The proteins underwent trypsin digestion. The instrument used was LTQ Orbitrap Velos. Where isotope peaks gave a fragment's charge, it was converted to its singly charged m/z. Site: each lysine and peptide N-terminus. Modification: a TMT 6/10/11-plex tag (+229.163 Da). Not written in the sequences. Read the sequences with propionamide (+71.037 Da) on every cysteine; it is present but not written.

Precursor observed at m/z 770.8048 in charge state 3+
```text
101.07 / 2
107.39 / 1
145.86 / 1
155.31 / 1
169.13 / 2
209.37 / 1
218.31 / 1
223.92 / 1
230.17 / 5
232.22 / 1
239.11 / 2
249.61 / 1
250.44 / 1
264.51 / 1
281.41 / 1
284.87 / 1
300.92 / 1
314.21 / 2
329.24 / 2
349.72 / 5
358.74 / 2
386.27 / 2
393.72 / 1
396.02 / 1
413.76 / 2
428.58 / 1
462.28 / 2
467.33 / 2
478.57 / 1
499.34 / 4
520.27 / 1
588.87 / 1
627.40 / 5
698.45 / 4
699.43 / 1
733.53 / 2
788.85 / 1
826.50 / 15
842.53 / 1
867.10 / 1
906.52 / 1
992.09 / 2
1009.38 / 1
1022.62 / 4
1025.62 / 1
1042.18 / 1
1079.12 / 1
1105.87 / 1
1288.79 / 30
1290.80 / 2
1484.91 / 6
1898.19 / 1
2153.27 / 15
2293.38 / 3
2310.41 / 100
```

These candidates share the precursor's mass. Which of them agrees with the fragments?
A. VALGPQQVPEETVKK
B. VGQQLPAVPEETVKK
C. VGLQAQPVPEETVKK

C: VGLQAQPVPEETVKK. Matches (b and y ions) = 5 for A, 6 for B and 11 for C.

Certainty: 0.99
Peak identities: p+ at 2310.41, y7+ at 1288.79, b6+ at 826.50, y9+ at 1484.91, whole tag at 230.17, b4+ at 627.40, b3+ at 499.34, b5+ at 698.45, b8+ at 1022.62, b1+ at 329.24, y2+ at 733.53, b2+ at 386.27, y4++ at 467.33, Q immonium at 101.07